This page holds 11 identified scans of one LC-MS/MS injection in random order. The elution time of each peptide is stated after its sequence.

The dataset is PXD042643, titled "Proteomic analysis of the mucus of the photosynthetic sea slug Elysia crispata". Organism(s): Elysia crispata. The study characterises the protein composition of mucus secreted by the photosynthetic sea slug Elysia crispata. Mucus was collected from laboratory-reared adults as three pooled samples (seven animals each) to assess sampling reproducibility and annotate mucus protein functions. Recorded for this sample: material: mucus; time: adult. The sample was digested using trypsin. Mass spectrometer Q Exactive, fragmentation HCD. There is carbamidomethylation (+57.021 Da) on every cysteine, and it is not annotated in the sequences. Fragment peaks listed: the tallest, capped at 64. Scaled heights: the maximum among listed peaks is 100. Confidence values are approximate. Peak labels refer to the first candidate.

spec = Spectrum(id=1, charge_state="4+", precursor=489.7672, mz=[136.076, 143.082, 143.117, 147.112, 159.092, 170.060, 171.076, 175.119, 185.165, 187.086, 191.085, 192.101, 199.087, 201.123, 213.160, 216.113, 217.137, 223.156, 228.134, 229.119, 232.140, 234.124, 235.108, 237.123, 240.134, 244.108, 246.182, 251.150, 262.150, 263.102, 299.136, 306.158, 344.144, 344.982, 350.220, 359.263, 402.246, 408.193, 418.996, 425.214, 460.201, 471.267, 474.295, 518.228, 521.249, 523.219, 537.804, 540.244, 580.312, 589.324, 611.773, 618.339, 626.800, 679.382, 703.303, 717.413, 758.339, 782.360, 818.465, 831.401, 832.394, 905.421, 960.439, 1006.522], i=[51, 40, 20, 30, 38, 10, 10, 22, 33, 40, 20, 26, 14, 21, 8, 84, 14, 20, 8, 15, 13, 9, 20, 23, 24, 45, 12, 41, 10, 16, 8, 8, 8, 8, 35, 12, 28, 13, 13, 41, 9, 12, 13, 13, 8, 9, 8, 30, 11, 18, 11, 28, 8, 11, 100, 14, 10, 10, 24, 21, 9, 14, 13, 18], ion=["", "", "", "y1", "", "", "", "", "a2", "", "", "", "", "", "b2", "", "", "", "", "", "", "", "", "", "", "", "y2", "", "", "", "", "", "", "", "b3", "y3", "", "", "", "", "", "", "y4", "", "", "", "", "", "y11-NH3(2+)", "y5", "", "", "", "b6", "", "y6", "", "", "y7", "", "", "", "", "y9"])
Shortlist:
* VLHITDTGIGMTKDDLVK | 0.99
RT (min): 43.8

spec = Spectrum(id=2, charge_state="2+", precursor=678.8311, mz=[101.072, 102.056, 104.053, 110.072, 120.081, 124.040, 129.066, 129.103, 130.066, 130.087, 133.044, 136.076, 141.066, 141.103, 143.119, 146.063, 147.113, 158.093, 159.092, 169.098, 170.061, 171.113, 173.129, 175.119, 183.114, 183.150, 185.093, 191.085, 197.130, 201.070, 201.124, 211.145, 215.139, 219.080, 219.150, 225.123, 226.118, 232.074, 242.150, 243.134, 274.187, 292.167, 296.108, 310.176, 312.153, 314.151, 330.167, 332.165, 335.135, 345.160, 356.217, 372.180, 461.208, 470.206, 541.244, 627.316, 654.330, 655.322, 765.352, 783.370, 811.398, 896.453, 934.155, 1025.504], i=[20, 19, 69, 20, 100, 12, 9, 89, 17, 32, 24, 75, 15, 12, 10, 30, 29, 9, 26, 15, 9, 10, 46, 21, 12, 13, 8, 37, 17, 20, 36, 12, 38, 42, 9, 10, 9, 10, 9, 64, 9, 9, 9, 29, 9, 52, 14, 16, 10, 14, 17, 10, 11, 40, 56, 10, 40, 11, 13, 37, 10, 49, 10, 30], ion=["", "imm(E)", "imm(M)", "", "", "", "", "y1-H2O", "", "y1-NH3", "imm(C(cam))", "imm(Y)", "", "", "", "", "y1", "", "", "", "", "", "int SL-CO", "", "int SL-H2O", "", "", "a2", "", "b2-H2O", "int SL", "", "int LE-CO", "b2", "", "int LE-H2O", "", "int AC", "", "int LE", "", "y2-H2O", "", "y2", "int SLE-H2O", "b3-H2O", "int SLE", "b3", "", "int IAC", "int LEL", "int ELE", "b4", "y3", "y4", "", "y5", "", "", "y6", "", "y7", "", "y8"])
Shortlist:
* MSLELEIACYK | 0.99
RT (min): 58.0

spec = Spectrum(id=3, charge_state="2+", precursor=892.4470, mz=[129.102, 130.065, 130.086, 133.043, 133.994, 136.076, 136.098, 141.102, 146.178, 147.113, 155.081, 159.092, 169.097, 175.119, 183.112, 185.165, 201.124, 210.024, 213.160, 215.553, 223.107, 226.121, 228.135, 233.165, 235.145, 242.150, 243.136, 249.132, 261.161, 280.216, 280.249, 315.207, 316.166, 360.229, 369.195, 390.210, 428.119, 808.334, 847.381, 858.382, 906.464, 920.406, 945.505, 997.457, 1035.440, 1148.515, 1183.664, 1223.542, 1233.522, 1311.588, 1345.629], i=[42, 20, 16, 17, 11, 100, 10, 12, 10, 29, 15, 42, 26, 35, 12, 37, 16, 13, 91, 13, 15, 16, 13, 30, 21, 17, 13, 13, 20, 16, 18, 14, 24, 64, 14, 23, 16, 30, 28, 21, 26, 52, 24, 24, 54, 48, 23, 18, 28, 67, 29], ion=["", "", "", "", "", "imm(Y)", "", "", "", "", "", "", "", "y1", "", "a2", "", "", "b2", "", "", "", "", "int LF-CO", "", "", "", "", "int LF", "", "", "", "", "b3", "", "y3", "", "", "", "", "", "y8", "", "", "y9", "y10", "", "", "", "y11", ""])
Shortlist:
* VLFIYLDTANEDNTR | 0.99
RT (min): 63.8

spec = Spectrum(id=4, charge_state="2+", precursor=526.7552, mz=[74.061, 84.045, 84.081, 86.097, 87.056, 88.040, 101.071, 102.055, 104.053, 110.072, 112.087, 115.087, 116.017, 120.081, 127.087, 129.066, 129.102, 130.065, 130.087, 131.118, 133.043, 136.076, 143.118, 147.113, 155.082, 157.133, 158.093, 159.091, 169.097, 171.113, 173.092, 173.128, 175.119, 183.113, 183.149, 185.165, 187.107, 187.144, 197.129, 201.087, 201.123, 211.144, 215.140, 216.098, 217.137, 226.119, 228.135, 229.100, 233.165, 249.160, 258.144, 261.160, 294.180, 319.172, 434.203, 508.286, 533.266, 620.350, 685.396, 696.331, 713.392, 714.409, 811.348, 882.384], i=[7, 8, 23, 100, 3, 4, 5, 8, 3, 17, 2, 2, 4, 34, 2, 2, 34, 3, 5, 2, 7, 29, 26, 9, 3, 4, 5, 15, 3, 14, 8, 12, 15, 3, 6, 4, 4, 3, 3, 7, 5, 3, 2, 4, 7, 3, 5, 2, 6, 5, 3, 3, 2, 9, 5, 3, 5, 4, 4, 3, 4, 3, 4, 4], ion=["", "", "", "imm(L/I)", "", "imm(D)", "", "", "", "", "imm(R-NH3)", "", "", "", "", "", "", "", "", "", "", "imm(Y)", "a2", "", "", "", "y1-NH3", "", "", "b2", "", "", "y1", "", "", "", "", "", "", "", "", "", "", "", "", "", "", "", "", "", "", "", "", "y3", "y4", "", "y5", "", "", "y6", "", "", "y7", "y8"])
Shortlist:
* GLADYVDGSR | 0.99
RT (min): 35.0

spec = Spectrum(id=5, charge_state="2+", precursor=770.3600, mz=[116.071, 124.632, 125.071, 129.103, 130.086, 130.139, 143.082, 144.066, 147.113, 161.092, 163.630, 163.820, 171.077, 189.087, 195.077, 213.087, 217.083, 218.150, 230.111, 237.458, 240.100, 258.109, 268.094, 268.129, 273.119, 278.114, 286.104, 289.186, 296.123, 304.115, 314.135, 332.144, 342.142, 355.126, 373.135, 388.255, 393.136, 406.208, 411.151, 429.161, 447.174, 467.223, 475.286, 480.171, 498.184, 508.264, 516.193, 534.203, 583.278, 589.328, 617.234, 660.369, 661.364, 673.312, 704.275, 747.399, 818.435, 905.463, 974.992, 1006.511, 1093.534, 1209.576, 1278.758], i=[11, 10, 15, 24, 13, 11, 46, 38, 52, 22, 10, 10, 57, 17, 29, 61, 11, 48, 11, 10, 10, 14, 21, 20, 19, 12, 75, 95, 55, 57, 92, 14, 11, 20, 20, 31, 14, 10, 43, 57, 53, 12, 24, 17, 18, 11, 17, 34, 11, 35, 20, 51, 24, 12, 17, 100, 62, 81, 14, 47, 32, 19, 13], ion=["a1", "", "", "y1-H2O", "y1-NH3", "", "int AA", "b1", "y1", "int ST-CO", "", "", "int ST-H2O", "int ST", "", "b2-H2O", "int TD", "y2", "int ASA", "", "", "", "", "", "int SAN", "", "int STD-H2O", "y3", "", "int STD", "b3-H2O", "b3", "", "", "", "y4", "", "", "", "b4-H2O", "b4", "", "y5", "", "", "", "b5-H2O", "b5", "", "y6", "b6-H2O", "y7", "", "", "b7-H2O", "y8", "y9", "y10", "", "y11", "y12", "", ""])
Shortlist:
* [+42.0106]-TSTDSTSASANSVAAK | 0.99
RT (min): 18.8

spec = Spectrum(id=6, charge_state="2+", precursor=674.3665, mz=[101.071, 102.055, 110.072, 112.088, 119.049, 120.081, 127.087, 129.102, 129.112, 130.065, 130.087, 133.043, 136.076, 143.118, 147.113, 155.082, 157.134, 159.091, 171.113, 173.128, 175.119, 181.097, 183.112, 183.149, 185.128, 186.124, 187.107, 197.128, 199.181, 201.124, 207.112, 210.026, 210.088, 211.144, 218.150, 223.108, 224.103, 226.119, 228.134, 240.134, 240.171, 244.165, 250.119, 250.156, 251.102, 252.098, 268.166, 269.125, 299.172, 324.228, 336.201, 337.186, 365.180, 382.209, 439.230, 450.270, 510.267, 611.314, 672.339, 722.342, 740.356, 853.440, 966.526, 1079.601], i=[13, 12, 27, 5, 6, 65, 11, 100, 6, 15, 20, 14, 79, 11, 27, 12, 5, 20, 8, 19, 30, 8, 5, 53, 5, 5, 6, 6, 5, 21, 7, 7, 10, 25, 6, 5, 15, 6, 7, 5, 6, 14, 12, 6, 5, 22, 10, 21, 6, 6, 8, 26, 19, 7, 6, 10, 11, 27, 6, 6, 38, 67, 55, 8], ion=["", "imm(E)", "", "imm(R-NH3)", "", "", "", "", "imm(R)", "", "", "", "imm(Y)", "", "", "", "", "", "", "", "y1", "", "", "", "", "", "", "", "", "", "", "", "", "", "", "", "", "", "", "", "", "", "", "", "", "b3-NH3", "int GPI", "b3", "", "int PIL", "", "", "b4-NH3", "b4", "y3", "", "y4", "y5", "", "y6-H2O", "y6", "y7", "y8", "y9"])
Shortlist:
* NGPILLETATYR | 0.99
RT (min): 44.9

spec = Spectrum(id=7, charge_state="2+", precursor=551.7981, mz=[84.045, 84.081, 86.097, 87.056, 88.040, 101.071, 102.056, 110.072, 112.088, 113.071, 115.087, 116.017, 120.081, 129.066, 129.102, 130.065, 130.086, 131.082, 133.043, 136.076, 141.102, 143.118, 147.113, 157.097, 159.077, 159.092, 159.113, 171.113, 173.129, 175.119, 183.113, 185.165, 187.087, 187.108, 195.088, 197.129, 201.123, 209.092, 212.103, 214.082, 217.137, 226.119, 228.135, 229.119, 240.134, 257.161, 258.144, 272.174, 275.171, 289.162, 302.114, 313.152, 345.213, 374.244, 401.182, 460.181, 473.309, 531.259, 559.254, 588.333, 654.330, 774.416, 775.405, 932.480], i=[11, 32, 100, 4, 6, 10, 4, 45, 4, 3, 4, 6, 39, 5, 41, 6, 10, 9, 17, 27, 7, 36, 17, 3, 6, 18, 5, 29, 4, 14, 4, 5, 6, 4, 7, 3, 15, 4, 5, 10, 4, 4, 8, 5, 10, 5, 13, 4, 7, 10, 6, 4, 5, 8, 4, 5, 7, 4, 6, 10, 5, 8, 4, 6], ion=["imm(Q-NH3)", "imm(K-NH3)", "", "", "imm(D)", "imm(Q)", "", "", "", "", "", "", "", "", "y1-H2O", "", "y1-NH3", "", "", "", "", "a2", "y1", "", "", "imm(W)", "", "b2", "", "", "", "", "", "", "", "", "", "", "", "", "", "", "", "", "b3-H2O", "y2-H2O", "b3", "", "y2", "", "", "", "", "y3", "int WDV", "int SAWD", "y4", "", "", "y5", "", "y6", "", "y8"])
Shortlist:
* VASAWDVVQK | 0.99
RT (min): 34.6

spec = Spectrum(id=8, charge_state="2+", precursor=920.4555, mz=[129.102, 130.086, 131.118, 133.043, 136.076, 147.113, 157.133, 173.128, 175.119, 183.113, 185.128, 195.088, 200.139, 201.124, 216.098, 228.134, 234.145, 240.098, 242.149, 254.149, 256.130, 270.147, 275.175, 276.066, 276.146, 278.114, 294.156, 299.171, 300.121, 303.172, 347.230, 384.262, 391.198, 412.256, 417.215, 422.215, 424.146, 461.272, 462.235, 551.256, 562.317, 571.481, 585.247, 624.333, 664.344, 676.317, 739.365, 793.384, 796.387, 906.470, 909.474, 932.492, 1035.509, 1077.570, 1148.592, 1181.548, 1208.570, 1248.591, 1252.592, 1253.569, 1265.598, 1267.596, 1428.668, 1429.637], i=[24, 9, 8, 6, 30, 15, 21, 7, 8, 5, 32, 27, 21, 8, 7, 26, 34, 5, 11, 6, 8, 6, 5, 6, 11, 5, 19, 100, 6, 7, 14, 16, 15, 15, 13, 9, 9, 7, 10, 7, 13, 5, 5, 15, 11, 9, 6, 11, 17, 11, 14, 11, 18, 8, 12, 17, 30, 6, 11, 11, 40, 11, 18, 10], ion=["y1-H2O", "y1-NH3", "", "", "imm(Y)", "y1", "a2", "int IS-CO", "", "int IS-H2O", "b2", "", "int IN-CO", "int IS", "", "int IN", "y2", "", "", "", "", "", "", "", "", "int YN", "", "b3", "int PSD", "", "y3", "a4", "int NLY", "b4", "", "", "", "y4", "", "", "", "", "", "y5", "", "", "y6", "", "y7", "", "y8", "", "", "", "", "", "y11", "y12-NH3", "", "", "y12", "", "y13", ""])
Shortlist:
* AINLYGPSDLGDYNISK | 0.99
RT (min): 59.0

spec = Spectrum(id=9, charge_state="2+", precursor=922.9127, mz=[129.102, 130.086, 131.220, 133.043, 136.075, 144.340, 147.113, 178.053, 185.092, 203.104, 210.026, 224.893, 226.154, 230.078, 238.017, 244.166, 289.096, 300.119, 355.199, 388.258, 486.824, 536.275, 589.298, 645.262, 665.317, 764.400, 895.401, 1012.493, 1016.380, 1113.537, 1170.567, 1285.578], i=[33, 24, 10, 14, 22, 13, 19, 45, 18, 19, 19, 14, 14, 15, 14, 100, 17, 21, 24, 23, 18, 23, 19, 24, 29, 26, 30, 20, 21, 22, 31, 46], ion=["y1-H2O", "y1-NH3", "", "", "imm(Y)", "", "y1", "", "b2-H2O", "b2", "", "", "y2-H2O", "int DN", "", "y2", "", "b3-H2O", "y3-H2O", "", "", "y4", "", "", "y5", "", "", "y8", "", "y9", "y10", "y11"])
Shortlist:
* TTDNQDGTFTVEYEPK | 0.99
RT (min): 37.5

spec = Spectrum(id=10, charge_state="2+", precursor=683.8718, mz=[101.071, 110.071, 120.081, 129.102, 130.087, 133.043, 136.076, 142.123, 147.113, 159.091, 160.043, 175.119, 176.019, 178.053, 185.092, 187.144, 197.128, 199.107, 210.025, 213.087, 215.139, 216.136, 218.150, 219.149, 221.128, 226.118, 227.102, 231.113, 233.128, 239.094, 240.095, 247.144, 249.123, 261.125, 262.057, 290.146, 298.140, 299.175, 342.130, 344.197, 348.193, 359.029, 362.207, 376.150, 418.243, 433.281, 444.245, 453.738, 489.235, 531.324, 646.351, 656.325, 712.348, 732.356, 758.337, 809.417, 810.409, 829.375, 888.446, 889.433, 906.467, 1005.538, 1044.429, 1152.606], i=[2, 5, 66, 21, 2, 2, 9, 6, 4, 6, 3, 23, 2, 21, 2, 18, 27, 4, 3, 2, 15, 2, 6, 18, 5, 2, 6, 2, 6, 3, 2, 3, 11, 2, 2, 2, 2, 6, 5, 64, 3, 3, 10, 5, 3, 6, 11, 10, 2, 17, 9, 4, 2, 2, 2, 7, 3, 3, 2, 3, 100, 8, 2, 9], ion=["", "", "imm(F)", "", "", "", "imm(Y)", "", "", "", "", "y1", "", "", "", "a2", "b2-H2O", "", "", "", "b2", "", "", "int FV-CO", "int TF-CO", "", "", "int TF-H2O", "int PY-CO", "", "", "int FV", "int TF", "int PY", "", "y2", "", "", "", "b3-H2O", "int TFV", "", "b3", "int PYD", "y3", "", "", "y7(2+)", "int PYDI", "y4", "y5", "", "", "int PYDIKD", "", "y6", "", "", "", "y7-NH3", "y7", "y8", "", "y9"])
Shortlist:
* ITFVPYDIKDR | 0.99
RT (min): 43.0

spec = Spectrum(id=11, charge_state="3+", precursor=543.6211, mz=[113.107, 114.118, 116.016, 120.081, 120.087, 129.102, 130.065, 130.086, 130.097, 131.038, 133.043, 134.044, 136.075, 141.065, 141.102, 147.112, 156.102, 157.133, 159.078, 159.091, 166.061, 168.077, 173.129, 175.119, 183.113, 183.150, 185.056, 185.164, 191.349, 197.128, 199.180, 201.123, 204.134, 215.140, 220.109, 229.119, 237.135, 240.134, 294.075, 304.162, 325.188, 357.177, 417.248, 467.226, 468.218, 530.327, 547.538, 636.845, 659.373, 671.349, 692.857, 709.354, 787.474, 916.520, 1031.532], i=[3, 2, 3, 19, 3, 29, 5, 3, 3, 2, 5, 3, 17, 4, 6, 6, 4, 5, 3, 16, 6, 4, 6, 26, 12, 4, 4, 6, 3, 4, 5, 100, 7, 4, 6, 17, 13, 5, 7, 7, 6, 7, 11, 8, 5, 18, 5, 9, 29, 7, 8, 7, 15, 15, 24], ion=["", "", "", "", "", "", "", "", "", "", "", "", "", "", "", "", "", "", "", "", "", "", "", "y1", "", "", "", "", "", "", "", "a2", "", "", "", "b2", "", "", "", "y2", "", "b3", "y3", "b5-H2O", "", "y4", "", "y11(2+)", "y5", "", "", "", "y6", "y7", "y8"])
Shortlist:
* DLQGALDEKELIER | 0.99
RT (min): 46.5